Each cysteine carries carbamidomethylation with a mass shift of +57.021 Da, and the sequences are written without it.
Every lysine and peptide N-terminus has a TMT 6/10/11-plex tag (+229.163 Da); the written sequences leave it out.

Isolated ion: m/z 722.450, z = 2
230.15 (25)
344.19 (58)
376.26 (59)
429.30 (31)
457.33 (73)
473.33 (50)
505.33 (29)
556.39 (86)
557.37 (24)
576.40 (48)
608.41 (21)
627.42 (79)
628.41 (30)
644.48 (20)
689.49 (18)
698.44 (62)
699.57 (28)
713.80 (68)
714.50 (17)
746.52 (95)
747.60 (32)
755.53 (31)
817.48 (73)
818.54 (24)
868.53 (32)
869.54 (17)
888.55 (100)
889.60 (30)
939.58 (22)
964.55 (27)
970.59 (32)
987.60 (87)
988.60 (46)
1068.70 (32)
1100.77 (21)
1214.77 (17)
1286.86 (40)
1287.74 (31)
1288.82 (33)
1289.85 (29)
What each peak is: {"y(1)": 376.26, "y(2)": 505.33, "y(3)": 576.40, "y(4)": 689.49, "y(5)": 746.52, "y(6)": 817.48, "y(7)": 888.55, "y(8)": 987.60, "y(9)": 1100.77, "b(1)": 344.19, "b(2)": 457.33, "b(3)": 556.39, "b(4)": 627.42, "b(5)": 698.44, "b(6)": 755.53, "b(7)": 868.53, "b(8)": 939.58, "b(9)": 1068.70, "a(2)": 429.30, "p-H2O++": 713.80, "b(3) M+1": 557.37, "b(4) M+1": 628.41, "b(5) M+1": 699.57, "y(5) M+1": 747.60, "y(6) M+1": 818.54, "b(7) M+1": 869.54, "y(7) M+1": 889.60, "y(8) M+1": 988.60}
Rank 1: NIVAAGLAEK [0.99]
Modified residues: only the fixed ones
Chemical formula: C59[13C]8H116N14[15N]2O18
Calculated mass: 1442.8863 Da
Explained intensity: 80%
Cleavages seen: 9 of 9
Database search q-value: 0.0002
Measured neutral mass: 1442.885 Da

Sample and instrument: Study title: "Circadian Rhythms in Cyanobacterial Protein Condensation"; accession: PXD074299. The sample originates from Synechococcus elongatus PCC 7942 = FACHB-805. Recorded for this sample: strain: PCC 7942; time: dusk; extract: insoluble pellet fraction. Digestion: trypsin. Spectra were acquired by CID fragmentation; the instrument was Orbitrap Fusion Lumos. Expect fragment mass errors of up to 0.5 m/z.